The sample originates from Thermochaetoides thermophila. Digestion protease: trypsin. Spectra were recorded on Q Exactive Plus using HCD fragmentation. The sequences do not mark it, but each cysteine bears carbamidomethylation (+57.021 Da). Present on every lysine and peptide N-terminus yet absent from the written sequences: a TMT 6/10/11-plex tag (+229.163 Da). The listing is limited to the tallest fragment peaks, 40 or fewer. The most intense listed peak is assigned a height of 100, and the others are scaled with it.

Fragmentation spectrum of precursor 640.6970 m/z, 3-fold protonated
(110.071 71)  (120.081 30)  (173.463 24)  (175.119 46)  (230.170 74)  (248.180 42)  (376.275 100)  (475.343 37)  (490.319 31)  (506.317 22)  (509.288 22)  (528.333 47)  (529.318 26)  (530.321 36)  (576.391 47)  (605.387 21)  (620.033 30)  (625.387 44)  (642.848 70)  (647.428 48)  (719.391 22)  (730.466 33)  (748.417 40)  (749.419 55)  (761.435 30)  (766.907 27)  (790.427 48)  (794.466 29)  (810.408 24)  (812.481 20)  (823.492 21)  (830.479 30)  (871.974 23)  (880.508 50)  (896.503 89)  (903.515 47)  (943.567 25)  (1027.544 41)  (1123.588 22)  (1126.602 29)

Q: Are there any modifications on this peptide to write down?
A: Yes, record oxidation on M11.

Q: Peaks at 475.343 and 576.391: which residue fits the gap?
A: The spacing comes out at 101.048. That corresponds to threonine (T), residue mass 101.048.

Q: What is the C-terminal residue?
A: K (lysine).

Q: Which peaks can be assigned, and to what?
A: y1 +K = 376.28, y2 +V = 475.34, y3 +T = 576.39, y4 +A = 647.43, y5 +M[Oxidation] = 794.47, b5 = 625.39, b8 +VGD = 896.50, b9 +M = 1027.54, b10 +V = 1126.60, y5-CH4SO = 730.47, whole tag = 230.17

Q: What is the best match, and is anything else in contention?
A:
1. LPAGGVGDMVM[Oxidation]ATVK (0.90)

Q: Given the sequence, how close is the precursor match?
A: Theory gives m/z 640.6948; the error is then +3.4 ppm.